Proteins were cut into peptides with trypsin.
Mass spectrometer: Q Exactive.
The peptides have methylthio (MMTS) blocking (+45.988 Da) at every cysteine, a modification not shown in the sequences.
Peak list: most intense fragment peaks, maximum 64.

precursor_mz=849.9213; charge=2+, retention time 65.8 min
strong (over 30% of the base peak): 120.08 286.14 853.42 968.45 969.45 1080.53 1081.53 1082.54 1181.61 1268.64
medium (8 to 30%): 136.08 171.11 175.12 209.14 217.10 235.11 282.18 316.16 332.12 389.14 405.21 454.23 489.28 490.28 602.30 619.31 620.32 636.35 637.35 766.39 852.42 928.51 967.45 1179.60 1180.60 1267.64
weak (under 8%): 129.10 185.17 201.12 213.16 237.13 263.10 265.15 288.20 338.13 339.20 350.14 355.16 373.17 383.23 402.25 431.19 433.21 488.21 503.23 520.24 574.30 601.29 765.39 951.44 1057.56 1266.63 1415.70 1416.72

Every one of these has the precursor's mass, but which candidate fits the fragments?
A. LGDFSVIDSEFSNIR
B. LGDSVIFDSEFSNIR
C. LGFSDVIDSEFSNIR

A, that is, LGDFSVIDSEFSNIR. b and y ions matched: 16 for A, 11 for B and 14 for C.

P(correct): 99%
Peak annotations: b3 at 286.14 | F immonium at 120.08 | y9 at 1080.53 | y8 at 967.45 | y7 at 852.42 | y1 at 175.12 | a4 at 405.21 | b2 at 171.11 | y5 at 636.35 | int. DFS-H2O at 332.12 | b6 at 619.31 | y10 at 1179.60 | y4 at 489.28 | b6-H2O at 601.29 | y11 at 1266.63 | b5 at 520.24 | y3 at 402.25 | int. DFS at 350.14 | y6 at 765.39 | b4 at 433.21 | y2 at 288.20